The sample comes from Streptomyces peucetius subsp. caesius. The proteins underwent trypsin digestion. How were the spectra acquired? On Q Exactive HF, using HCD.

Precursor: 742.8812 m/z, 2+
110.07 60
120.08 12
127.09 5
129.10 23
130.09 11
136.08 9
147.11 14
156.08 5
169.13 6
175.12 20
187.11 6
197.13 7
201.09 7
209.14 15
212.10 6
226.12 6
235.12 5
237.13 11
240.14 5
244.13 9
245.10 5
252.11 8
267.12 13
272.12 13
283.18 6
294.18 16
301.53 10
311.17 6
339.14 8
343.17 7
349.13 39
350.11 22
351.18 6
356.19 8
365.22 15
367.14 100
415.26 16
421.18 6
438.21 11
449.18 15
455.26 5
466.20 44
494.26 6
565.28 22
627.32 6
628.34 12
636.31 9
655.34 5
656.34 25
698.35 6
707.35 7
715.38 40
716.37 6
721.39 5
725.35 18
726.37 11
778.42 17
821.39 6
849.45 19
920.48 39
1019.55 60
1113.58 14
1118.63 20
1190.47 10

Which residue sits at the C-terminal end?
K, lysine.

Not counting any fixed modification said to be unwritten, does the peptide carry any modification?
No, there is none to report.

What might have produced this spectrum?
1. DNHVVAAGGVAEAFK: 99%

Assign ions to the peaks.
147.11: y(1); 294.18: y(2); 365.22: y(3); 494.26: y(4); 721.39: y(7); 778.42: y(8); 849.45: y(9); 920.48: y(10); 1019.55: y(11); 1118.63: y(12); 628.34: y(13)++; 367.14: b(3); 466.20: b(4); 636.31: b(6); 707.35: b(7); 821.39: b(9); 129.10: y(1)-H2O; 130.09: y(1)-NH3; 349.13: b(3)-H2O; 350.11: b(3)-NH3; 449.18: b(4)-NH3; 339.14: a(3); 438.21: a(4); 201.09: internal AE; 209.14: internal HV-CO; 237.13: internal HV; 252.11: internal NH; 272.12: internal AEA; 351.18: internal NHV; 110.07: imm. H; 120.08: imm. F

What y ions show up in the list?
y1, y2, y3, y4, y7, y8, y9, y10, y11, y12 and y13.

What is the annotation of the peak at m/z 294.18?
The annotation at m/z 294.18 is y(2), which stands for the last 2 residues (FK), charge 1+.

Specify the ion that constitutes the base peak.
mz=367.14; ion=b(3); description=the first 3 residues (DNH), charge 1+